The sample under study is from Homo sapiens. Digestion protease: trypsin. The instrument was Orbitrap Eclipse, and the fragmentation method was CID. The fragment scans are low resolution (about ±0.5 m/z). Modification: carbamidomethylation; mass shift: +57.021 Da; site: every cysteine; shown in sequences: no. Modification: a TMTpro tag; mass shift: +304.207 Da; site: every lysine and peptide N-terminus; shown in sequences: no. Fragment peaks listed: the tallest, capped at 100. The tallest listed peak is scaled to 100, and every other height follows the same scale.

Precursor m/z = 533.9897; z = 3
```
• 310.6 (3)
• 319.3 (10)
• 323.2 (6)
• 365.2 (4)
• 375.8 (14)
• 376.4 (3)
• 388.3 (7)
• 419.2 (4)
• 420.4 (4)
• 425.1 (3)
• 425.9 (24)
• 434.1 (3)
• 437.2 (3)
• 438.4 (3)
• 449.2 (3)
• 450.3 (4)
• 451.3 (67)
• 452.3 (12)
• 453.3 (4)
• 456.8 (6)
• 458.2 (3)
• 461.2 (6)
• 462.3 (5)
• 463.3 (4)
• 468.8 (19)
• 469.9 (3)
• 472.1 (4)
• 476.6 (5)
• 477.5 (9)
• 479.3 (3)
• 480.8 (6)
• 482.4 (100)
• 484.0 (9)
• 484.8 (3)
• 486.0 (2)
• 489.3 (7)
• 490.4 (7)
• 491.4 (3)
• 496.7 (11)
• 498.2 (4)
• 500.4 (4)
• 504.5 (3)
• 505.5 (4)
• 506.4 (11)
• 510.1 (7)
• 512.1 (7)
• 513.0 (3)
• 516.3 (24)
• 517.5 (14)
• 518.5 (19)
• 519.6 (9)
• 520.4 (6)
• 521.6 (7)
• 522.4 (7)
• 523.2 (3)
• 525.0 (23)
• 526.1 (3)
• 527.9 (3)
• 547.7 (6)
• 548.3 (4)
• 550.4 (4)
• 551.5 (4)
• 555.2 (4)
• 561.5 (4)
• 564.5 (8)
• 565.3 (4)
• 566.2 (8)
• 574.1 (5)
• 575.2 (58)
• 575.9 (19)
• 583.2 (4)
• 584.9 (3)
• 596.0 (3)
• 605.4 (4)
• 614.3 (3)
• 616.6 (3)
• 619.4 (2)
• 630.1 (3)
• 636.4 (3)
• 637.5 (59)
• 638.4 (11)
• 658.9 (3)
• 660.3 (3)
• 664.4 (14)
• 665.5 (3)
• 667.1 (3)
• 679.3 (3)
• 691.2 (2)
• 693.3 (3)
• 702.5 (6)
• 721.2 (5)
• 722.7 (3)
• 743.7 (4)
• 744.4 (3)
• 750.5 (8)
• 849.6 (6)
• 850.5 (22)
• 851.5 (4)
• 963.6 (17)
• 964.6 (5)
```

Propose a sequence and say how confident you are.
1) YPVWLWK - 0.95

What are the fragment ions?
319.3 y2²⁺, 375.8 y3²⁺, 425.9 b4²⁺, 451.3 y1, 452.3 y1 M+1, 468.8 y4²⁺, 482.4 b5²⁺, 518.5 y5²⁺, 575.2 b6²⁺, 636.4 a3, 637.5 y2, 638.4 y2 M+1, 664.4 b3, 665.5 b3 M+1, 750.5 y3, 850.5 b4, 851.5 b4 M+1, 963.6 b5, 964.6 b5 M+1

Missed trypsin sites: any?
No, none.

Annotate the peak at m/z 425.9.
The ion observed at m/z 425.9 is b4²⁺. It represents the first 4 residues (YPVW), charge 2+.

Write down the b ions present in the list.
b3, b4, b5 and b6.

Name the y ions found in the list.
y1, y2, y3, y4 and y5.